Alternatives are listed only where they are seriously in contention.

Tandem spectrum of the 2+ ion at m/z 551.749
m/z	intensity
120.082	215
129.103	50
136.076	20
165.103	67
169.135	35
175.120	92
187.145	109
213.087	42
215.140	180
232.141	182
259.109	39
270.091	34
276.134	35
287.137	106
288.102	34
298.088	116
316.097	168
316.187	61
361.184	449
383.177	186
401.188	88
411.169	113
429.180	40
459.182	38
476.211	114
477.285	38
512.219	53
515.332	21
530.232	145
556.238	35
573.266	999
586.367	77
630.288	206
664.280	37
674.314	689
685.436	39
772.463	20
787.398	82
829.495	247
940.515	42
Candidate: C[Pyro-carbamidomethyl]ATITPDEGR, probability 70%
Fragment annotation: {"y1": 175.120, "y2": 232.141, "y3": 361.184, "y4": 476.211, "y5": 573.266, "y5 2+": 287.137, "y6": 674.314, "y7": 787.398, "b3": 316.097, "b4": 429.180, "b5": 530.232, "y4-NH3": 459.182, "y5-NH3": 556.238, "b3-H2O": 298.088, "b4-H2O": 411.169, "b5-H2O": 512.219, "a3": 288.102, "a4": 401.188, "int(TI-CO)": 187.145, "int(PD)": 213.087, "int(TI)": 215.140, "int(TIT)": 316.187}

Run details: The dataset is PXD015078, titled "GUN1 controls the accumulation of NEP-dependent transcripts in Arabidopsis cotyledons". The sample is from Arabidopsis thaliana. Conditions of this sample: strain: Col-0; genotype: wild type; material: seedlings (cotyledons); treatment: lincomycin; time: 6 days after sowing; extract: soluble protein fraction. The peptides result from digestion with trypsin. Measured on Q Exactive.